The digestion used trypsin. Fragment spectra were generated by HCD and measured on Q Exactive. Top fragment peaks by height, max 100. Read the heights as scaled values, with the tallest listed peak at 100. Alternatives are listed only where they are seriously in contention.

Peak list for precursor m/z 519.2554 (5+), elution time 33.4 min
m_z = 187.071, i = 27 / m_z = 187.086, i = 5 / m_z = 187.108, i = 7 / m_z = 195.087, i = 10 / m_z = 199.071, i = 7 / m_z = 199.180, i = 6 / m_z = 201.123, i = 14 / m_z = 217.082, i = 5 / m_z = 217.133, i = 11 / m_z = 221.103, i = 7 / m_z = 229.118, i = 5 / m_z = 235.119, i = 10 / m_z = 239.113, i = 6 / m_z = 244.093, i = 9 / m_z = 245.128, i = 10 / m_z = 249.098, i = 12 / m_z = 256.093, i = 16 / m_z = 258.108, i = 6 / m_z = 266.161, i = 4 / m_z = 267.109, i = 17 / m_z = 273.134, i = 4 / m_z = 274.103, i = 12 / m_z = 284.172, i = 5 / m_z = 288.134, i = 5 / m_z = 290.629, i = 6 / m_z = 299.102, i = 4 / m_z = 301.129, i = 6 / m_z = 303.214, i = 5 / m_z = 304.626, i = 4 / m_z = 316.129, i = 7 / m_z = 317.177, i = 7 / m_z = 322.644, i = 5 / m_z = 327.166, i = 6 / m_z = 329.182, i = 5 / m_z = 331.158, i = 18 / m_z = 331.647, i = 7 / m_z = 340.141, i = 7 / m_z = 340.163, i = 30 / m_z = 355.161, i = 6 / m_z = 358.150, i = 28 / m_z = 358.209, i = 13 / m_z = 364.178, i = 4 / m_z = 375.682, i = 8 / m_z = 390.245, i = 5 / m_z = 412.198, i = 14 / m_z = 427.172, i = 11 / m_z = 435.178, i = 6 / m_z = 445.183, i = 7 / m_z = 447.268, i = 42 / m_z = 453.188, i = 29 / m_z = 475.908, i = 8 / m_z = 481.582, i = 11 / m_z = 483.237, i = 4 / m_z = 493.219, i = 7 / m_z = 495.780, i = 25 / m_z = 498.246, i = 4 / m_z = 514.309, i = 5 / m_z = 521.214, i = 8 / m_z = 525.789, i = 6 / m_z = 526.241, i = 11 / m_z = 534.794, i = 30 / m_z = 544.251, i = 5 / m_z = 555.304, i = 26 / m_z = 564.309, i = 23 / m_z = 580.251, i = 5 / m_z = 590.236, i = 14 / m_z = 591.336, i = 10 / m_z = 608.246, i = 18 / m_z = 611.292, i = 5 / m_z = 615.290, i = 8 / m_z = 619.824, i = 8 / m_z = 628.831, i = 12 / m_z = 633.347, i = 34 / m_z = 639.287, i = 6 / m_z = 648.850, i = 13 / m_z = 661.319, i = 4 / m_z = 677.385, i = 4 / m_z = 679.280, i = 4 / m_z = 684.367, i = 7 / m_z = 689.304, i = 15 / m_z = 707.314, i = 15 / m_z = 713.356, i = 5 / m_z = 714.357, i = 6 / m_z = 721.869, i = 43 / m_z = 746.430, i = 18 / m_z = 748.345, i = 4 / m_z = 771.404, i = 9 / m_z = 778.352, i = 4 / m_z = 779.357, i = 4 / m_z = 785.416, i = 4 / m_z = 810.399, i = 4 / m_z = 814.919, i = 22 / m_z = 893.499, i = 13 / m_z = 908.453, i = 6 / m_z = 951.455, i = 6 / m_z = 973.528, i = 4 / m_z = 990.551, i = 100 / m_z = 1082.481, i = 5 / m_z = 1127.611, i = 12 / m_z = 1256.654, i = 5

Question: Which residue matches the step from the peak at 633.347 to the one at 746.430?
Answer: Between the peaks lies a gap of 113.083, matching leucine or isoleucine (L/I), for which the residue mass is 113.084.

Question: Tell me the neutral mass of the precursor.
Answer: Using (m/z − 1.00728) × 5, the mass is 2591.241 Da.

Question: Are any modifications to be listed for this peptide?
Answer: No, none.

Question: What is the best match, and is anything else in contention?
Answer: {"YGHYSVAGESVWEHPFLWGSKR": "very high, 99%"}

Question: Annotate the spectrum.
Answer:
mz,ion
187.071,GE internal
187.108,SV internal
195.087,GH internal
199.071,ES-H2O internal
217.082,ES internal
217.133,PF-CO internal
235.119,HP internal
239.113,EH-CO internal
245.128,PF internal
249.098,EH-H2O internal
256.093,GES-H2O internal
258.108,AGE internal
267.109,EH internal
273.134,HY-CO internal
274.103,GES internal
288.134,WE-CO internal
301.129,HY internal
303.214,y2
304.626,b5²⁺
316.129,WE internal
317.177,y5²⁺
340.141,b3-H2O
358.150,b3
390.245,y3
435.178,WEH-H2O internal
445.183,GHYS internal
447.268,y4
453.188,WEH internal
481.582,y11³⁺
493.219,a4
495.780,y8²⁺
521.214,b4
555.304,y9-H2O²⁺
564.309,y9²⁺
580.251,a5
590.236,b5-H2O
608.246,b5
619.824,y10-H2O²⁺
628.831,y10²⁺
633.347,y5
689.304,b6-H2O
707.314,b6
713.356,y11-NH3²⁺
721.869,y11²⁺
746.430,y6
771.404,y12²⁺
778.352,b7
810.399,y21³⁺
814.919,y13²⁺
893.499,y7
973.528,y8-NH3
990.551,y8
1127.611,y9
1256.654,y10